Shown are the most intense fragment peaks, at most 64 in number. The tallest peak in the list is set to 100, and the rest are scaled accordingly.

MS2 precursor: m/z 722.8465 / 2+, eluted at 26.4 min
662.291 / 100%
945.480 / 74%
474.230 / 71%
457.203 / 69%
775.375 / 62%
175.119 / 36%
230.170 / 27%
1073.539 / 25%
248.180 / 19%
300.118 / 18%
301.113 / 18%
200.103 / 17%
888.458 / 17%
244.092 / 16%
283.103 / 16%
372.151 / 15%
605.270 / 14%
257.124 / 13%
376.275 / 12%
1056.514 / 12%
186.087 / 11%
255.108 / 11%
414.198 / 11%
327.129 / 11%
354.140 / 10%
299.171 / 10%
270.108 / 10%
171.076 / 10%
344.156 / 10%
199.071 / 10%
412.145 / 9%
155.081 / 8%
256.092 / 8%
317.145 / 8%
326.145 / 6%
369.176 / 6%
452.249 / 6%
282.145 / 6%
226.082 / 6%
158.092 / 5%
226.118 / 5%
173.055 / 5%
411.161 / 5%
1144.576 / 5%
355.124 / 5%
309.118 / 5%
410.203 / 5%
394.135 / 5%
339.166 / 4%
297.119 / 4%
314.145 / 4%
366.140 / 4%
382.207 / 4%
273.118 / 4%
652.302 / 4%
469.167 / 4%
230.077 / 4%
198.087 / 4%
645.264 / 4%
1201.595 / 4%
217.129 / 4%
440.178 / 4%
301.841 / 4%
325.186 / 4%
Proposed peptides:
1. GDAGAQGLIGMP[Oxidation]GER - 0.99
Error: +0.6 ppm; Bonds covered: 11 of 14; Protein: Type I collagen (A0A3G1ZIU1); Residues: 655-669; Stretches of unproven order: G1-D2, P12-E14
Peak labels: y1-NH3 at 158.092, P[Oxidation]G internal at 171.076, b2 at 173.055, y1 at 175.119, QG internal at 186.087, AQ internal at 200.103, b3-H2O at 226.082, b3 at 244.092, GAQ internal at 257.124, a4 at 273.118, b4-H2O at 283.103, QGL internal at 299.171, P[Oxidation]GE internal at 300.118, b4 at 301.113, GAQG internal at 314.145, y3-NH3 at 344.156, b5-H2O at 354.140, b5 at 372.151, y4-NH3 at 457.203, y4 at 474.230, y5 at 605.270, y6-NH3 at 645.264, b8-H2O at 652.302, y6 at 662.291, y7 at 775.375, y8 at 888.458, y9 at 945.480, y10-NH3 at 1056.514, y10 at 1073.539, y11 at 1144.576, y12 at 1201.595

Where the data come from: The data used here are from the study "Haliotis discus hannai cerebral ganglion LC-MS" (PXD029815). The origin of the sample is Haliotis discus hannai. Sample conditions: run type: fraction series; material: cerebral ganglion; time of day: 00:00 (group D) and 12:00 (group L) mixed in TMT set. The peptides result from digestion with trypsin. Which instrument and fragmentation? LTQ FT and HCD.